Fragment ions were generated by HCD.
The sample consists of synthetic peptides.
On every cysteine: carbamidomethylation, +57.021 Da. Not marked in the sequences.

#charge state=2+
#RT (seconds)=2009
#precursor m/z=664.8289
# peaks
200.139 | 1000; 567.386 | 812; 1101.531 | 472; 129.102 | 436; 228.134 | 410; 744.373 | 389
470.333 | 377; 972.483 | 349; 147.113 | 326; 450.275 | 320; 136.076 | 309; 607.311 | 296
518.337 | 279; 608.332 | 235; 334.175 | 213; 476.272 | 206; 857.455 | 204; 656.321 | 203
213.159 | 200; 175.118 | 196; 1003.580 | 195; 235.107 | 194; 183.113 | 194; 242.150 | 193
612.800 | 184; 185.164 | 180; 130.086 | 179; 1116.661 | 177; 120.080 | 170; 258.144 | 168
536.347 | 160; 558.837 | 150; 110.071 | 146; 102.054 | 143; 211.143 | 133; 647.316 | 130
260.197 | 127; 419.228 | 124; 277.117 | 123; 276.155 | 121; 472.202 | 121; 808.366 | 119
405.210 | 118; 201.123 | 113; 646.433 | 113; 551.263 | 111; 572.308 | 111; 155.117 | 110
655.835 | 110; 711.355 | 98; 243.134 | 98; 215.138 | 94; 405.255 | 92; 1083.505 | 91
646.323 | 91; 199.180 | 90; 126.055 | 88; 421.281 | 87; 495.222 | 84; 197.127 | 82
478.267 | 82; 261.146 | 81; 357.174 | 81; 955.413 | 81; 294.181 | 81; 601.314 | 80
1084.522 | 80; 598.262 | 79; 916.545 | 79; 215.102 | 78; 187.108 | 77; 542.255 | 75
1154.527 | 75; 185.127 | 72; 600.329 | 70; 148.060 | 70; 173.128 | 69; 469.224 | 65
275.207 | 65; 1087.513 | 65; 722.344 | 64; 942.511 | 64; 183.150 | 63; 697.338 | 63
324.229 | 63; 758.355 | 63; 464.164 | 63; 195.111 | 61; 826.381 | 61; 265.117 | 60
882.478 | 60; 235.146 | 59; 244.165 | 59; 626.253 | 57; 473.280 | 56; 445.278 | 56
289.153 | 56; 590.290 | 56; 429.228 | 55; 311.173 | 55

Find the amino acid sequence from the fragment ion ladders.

With a charge of 2+, the precursor at m/z 664.8289 amounts to 1327.643 Da as a neutral molecule.

y fragments, read from the C-terminus, starting with one water and one proton (19.018):
y1 147.113: +128.095 = K
y2 276.155: +129.042 = E
y4 476.272: +200.117 = a mass that would fit L/I + S, or T + V
y5 607.311: +131.039 = M
y6 744.373: +137.062 = H
y7 857.455: +113.082 = L/I
y8 972.483: +115.028 = D
y9 1101.531: +129.048 = E
Step from the last y ion to MH+: 227.12 = a mass that would fit A + R, or L/I + N, or Q + V

b series, N-terminal residue first, counted from a proton (1.007):
b2 228.134: +227.127 = a mass that would fit A + R, or L/I + N, or Q + V
b3 357.174: +129.040 = E
b4 472.202: +115.028 = D
b6 722.344: +250.142 = a mass that would fit H + L/I

So far the sequence reads <227.127>EDLHM<200.117>EK, with masses in place of the unread parts. I and L are not distinguished.

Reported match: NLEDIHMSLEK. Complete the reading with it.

- NL: calculated 227.127, observed 227.127
- SL: calculated 200.116, observed 200.117
Whole peptide: calculated 1327.644 Da, measured 1327.643.

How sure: 0.99
Labelled peaks: {"147.113": "y1 +K", "276.155": "y2 +E", "476.272": "y4 +SL", "607.311": "y5 +M", "744.373": "y6 +H", "857.455": "y7 +I", "429.228": "y7^2+", "972.483": "y8 +D", "1101.531": "y9 +E", "551.263": "y9^2+", "228.134": "b2 +NL", "357.174": "b3 +E", "472.202": "b4 +D", "722.344": "b6 +IH", "129.102": "y1-H2O", "130.086": "y1-NH3", "258.144": "y2-H2O", "590.290": "y5-NH3", "1083.505": "y9-H2O", "542.255": "y9-H2O^2+", "200.139": "a2", "656.321": "prec-NH3^2+", "469.224": "internal IHMS", "495.222": "internal EDIH", "102.054": "imm. E", "110.071": "imm. H"}